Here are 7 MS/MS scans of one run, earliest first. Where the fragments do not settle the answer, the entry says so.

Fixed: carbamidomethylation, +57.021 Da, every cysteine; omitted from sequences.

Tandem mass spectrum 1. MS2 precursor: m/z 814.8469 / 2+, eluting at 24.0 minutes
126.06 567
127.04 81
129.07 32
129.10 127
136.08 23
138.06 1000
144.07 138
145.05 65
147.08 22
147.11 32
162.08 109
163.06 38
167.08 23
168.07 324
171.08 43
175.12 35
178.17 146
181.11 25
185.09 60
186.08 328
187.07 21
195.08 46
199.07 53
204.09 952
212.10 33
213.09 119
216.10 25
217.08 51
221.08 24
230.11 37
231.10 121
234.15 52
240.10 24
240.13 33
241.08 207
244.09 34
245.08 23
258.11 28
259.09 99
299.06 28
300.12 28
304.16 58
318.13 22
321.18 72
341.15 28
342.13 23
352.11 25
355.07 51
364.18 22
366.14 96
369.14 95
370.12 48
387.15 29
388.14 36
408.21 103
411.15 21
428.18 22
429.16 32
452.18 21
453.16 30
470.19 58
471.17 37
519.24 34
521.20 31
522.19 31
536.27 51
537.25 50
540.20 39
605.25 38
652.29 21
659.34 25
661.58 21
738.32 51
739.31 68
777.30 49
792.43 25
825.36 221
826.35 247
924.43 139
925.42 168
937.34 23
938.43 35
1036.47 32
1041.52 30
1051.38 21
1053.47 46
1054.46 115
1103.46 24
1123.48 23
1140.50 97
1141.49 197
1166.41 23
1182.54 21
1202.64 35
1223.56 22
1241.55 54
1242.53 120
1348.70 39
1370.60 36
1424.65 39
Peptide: EEQTSEVSSN(+0.98)Q(+0.98)SSSK, probability 0.98
Precursor error: +5.9 ppm
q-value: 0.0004
Protein match: Trafficking protein particle complex subunit 12 (Trappc12, Q8K2L8)
Taxon: Mus musculus
Measured neutral mass: 1627.679 Da
Order not shown by the fragments: none
Assignments: {"129.10": "y(1)-H2O", "147.11": "y(1)", "231.10": "a(2)", "234.15": "y(2)", "241.08": "b(2)-H2O", "259.09": "b(2)", "300.12": "int TSE-H2O", "318.13": "int TSE", "321.18": "y(3)", "369.14": "b(3)-H2O", "370.12": "b(3)-NH3", "387.15": "b(3)", "408.21": "y(4)", "470.19": "b(4)-H2O", "471.17": "b(4)-NH3", "519.24": "y(5)-H2O", "537.25": "y(5)", "652.29": "y(6)", "739.31": "y(7)", "826.35": "y(8)", "925.42": "y(9)", "1054.46": "y(10)", "1123.48": "y(11)-H2O", "1141.49": "y(11)", "1242.53": "y(12)", "1370.60": "y(13)"}

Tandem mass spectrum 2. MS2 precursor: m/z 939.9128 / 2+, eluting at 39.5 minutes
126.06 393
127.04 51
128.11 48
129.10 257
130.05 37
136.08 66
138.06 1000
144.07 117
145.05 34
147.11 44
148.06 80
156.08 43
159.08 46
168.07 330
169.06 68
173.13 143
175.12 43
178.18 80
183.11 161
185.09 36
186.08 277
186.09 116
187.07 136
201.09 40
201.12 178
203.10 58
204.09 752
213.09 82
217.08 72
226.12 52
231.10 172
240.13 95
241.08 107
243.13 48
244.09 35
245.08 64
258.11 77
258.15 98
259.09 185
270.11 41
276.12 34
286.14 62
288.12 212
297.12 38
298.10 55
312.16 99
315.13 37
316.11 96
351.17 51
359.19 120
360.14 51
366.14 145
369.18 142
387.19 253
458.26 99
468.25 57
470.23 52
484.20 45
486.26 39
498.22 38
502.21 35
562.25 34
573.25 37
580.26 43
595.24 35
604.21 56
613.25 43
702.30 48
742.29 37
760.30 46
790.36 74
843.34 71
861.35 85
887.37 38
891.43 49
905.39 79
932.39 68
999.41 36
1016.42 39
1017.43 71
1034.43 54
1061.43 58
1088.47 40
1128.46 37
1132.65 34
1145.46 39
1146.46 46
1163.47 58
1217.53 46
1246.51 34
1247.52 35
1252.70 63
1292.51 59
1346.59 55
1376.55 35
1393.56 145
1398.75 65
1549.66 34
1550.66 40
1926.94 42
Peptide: ETEAEAEGEEAEAKEEK, probability 0.55; or something else, probability 0.45
Measured neutral mass: 1877.811 Da
Assignments: {"129.10": "y(1)-H2O", "147.11": "y(1)", "203.10": "a(2)", "213.09": "b(2)-H2O", "231.10": "b(2)", "258.15": "y(2)-H2O", "360.14": "b(3)", "387.19": "y(3)-H2O", "613.25": "b(6)-H2O", "742.29": "b(7)-H2O", "760.30": "b(7)"}

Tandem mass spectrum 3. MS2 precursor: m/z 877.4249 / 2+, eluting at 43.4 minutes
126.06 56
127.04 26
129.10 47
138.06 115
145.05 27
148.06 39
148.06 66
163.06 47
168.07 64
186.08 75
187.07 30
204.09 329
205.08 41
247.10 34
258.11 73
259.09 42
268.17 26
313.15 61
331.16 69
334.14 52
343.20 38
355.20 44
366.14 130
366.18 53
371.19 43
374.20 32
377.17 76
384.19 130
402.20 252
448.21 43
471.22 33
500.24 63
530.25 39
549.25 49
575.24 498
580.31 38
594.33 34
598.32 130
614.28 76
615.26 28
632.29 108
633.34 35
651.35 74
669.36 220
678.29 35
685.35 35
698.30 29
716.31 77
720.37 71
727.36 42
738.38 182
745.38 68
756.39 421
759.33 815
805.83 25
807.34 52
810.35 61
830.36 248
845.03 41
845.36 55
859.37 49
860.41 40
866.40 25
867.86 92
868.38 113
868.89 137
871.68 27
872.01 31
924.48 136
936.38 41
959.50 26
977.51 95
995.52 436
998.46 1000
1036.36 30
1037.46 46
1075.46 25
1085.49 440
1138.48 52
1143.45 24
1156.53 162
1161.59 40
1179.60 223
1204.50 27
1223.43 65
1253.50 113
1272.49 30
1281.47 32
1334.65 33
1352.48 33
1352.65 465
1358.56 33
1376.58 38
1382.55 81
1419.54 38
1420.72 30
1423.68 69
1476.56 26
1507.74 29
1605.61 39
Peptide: ASTAAPVASPAAPSPGSSGGGG, probability 0.90
Precursor error: +4.2 ppm
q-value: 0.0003
Protein match: Synapsin-1 (Syn1, O88935)
Taxon: Mus musculus
Measured neutral mass: 1752.835 Da
Order not shown by the fragments: A1-A4, P6-V7, P10-A11, P13-S14, P15-S17
Assignments: {"247.10": "y(4)", "268.17": "int APV", "313.15": "b(4)-H2O", "331.16": "b(4)", "334.14": "y(5)", "355.20": "int PVAS", "374.20": "a(5)", "384.19": "b(5)-H2O", "402.20": "b(5)", "575.24": "y(8)", "580.31": "b(7)-H2O", "598.32": "b(7)", "651.35": "b(8)-H2O", "669.36": "b(8)", "738.38": "b(9)-H2O", "756.39": "b(9)", "759.33": "y(10)", "830.36": "y(11)", "924.48": "b(11)", "977.51": "b(12)-H2O", "995.52": "b(12)", "998.46": "y(13)", "1085.49": "y(14)", "1156.53": "y(15)", "1161.59": "b(14)-H2O", "1179.60": "b(14)", "1334.65": "y(17)-H2O", "1352.65": "y(17)", "1423.68": "y(18)", "1507.74": "b(18)"}

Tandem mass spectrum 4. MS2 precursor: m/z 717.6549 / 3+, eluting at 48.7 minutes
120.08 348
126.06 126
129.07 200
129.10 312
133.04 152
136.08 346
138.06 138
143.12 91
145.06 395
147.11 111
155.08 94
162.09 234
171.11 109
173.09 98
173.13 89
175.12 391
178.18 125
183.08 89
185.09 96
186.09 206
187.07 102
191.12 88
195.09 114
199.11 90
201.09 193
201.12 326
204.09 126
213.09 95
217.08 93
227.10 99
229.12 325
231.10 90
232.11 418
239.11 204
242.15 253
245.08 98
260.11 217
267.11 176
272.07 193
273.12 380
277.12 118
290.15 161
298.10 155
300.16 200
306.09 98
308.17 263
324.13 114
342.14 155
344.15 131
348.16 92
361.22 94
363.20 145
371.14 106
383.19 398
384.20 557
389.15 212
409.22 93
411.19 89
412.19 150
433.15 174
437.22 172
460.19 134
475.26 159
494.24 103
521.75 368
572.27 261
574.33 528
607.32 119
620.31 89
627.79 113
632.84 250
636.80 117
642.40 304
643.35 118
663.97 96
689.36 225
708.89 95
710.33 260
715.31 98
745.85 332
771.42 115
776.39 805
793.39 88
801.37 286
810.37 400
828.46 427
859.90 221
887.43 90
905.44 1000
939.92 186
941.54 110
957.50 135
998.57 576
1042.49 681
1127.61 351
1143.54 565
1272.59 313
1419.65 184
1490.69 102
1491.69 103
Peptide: SGQCVQ(+0.98)AFETHESDVNSVR, probability 0.99
Precursor error: +4.4 ppm
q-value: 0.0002
Protein match: Guanine nucleotide-binding protein subunit beta-5 (Gnb5, P62881)
Taxon: Mus musculus
Measured neutral mass: 2149.943 Da
Order not shown by the fragments: S1-G2, S17-V18
Assignments: {"120.08": "imm(F)", "133.04": "imm(C(cam))", "145.06": "b(2)", "173.09": "int Q(+0.98)A-CO", "175.12": "y(1)", "186.09": "int GQ", "201.09": "int Q(+0.98)A", "201.12": "int VQ(+0.98)-CO", "213.09": "int ET-H2O", "217.08": "int ES", "229.12": "int VQ(+0.98)", "231.10": "int ET", "232.11": "int CV-CO", "239.11": "int TH", "260.11": "int CV", "267.11": "int HE", "273.12": "b(3)", "277.12": "int FE", "300.16": "int VQ(+0.98)A", "348.16": "int Q(+0.98)AF", "361.22": "y(3)", "389.15": "int CVQ(+0.98)", "433.15": "b(4)", "460.19": "int CVQ(+0.98)A", "475.26": "y(4)", "521.75": "y(9)++", "572.27": "y(10)++", "574.33": "y(5)", "627.79": "y(11)-H2O++", "636.80": "y(11)++", "689.36": "y(6)", "710.33": "y(12)++", "745.85": "y(13)++", "776.39": "y(7)", "801.37": "y(14)-H2O++", "810.37": "y(14)++", "859.90": "y(15)++", "887.43": "y(8)-H2O", "905.44": "y(8)", "939.92": "y(16)++", "1042.49": "y(9)", "1143.54": "y(10)", "1272.59": "y(11)", "1419.65": "y(12)", "1490.69": "y(13)", "1491.69": "y(13) M+1"}

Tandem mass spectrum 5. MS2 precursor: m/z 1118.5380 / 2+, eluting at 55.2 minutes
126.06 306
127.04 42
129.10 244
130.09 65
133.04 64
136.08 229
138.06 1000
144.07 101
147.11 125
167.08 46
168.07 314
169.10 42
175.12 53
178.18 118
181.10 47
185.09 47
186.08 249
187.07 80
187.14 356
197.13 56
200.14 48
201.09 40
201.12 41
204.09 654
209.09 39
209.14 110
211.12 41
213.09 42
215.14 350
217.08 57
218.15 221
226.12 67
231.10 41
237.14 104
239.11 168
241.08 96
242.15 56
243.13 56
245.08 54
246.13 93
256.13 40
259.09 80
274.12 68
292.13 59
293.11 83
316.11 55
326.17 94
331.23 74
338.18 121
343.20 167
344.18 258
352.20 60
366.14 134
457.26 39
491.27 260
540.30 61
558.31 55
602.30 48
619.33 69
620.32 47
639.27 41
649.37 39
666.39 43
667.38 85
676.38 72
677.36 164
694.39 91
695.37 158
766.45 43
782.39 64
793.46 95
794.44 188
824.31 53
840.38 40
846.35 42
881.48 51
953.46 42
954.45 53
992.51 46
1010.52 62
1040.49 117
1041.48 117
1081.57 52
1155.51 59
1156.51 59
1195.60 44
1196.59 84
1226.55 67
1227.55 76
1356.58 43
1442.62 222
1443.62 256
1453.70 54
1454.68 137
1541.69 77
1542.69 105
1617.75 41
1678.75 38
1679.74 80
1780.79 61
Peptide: TLQ(+0.98)ITHVSEADSGNYQCIAK, probability 0.98
Precursor error: +6.1 ppm
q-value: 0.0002
Protein match: Neuronal cell adhesion molecule (Nrcam, Q810U4)
Taxon: Mus musculus
Measured neutral mass: 2235.061 Da
Order not shown by the fragments: T1-L2, G13-N14
Assignments: {"129.10": "y(1)-H2O", "130.09": "y(1)-NH3", "133.04": "imm(C(cam))", "136.08": "imm(Y)", "147.11": "y(1)", "187.14": "a(2)", "197.13": "b(2)-H2O", "200.14": "y(2)-H2O", "201.12": "y(2)-NH3", "215.14": "b(2)", "218.15": "y(2)", "316.11": "int EAD", "326.17": "b(3)-H2O", "331.23": "y(3)", "338.18": "int THV", "344.18": "b(3)", "352.20": "int ITH", "457.26": "b(4)", "491.27": "y(4)", "540.30": "b(5)-H2O", "558.31": "b(5)", "602.30": "y(5)-NH3", "619.33": "y(5)", "667.38": "a(6)", "677.36": "b(6)-H2O", "695.37": "b(6)", "766.45": "a(7)", "782.39": "y(6)", "794.44": "b(7)", "881.48": "b(8)", "953.46": "y(8)", "992.51": "b(9)-H2O", "1010.52": "b(9)", "1040.49": "y(9)", "1155.51": "y(10)", "1156.51": "y(10) M+1", "1196.59": "b(11)", "1226.55": "y(11)", "1227.55": "y(11) M+1", "1442.62": "y(13)", "1443.62": "y(13) M+1", "1454.68": "b(14)", "1541.69": "y(14)", "1542.69": "y(14) M+1", "1617.75": "b(15)", "1678.75": "y(15)"}

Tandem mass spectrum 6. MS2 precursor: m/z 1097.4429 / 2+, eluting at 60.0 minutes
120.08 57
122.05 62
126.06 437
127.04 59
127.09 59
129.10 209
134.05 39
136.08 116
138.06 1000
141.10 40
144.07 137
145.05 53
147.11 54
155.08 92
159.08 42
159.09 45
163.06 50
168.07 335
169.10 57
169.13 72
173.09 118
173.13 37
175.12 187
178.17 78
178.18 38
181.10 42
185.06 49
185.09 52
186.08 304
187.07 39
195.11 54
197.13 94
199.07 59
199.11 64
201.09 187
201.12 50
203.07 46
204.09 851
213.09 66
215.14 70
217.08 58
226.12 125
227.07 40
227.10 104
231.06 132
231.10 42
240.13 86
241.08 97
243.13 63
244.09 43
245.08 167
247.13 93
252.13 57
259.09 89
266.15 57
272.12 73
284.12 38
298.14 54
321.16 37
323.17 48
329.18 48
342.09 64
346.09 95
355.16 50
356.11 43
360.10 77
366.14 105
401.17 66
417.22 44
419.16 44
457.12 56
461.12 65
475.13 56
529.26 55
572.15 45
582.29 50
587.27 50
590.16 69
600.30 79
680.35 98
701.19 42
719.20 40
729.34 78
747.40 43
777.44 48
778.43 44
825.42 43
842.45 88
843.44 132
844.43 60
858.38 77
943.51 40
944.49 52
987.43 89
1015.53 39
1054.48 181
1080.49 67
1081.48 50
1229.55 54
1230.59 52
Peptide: AEAEKAEEELEEDDDDELD, probability 0.90
Precursor error: +4.9 ppm
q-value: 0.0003
Protein match: Mitochondrial import receptor subunit TOM22 homolog (Tomm22, Q9CPQ3)
Taxon: Mus musculus
Measured neutral mass: 2192.871 Da
Order not shown by the fragments: A1-E2, L10-E11, E12-E17
Assignments: {"134.05": "y(1)", "173.09": "a(2)", "201.09": "b(2)", "247.13": "y(2)", "272.12": "b(3)", "401.17": "b(4)", "529.26": "b(5)", "582.29": "b(6)-H2O", "600.30": "b(6)", "729.34": "b(7)", "858.38": "b(8)", "987.43": "b(9)", "1229.55": "b(11)"}

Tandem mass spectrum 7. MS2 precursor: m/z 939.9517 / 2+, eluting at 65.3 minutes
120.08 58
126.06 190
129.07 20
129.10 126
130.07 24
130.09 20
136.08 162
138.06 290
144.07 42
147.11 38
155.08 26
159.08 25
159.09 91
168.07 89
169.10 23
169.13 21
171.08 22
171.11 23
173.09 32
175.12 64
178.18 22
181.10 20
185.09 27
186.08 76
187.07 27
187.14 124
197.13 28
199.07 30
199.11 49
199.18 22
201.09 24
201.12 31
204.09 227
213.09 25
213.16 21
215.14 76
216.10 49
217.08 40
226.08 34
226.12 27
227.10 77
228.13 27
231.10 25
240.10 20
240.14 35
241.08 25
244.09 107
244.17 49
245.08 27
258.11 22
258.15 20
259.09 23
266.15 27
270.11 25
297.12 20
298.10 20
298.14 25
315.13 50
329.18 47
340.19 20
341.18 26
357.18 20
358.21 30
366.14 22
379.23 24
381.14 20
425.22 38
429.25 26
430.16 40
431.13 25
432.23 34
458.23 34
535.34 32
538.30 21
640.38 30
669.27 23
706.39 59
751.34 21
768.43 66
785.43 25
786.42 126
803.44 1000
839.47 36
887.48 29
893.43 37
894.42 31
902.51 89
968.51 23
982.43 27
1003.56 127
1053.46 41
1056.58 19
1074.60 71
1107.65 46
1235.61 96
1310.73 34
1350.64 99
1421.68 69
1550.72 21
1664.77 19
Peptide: none found
Measured neutral mass: 1877.889 Da

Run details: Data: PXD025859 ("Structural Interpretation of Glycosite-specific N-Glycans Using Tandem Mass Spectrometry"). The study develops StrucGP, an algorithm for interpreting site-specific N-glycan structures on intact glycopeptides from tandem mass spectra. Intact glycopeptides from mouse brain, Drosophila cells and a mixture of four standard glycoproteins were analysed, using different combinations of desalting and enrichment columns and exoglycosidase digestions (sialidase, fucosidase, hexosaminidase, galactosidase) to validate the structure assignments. Sample details: organism: Mus musculus; material: brain; treatment: sialidase. Digest: trypsin. MS2 spectra: HCD, acquired on Orbitrap Fusion Lumos.